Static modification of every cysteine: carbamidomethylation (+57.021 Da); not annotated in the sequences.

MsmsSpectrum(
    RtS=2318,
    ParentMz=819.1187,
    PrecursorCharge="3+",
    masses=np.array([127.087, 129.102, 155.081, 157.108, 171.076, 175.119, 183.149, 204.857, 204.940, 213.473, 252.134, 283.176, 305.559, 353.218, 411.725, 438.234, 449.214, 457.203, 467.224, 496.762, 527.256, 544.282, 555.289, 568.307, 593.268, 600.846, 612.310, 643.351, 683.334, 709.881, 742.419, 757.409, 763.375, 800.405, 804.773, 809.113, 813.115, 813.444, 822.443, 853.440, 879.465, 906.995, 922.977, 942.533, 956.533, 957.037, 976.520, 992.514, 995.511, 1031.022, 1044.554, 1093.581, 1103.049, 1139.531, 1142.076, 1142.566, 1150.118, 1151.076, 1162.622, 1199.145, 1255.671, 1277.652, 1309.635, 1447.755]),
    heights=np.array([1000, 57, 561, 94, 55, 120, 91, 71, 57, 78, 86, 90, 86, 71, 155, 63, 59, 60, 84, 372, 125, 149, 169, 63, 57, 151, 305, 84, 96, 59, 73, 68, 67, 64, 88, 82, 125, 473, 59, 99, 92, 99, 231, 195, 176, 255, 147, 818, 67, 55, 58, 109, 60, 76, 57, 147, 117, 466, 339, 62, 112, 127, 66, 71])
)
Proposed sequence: RIVYSPVAGTRPSESIVVPGNTR (90%)
PTMs: none
Calculated monoisotopic mass: 2454.3343 Da
Mass error: -0.0 ppm
Intensity explained: 37%
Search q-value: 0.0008
Observed mass: 2454.334 Da
Marked peaks: 175.119 [y1]; 544.282 [y5]; 643.351 [y6]; 742.419 [y7]; 942.533 [y9]; 1255.671 [y12]; 1093.581 [y21++]; 1150.118 [y22++]; 600.846 [b11++]; 757.409 [b14++]; 906.995 [b17++]; 956.533 [b18++]; 157.108 [y1-H2O]; 527.256 [y5-NH3]; 127.087 [b2-NH3++]; 813.115 [precursor-H2O+++]; 813.444 [precursor-NH3+++]; 353.218 [internal VVPG]; 957.037 [b18++ M+1]

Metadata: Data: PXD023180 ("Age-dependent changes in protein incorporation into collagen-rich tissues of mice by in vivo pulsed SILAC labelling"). The sample under study is from Mus musculus. Proteolysis was carried out with trypsin. Fragmentation | HCD.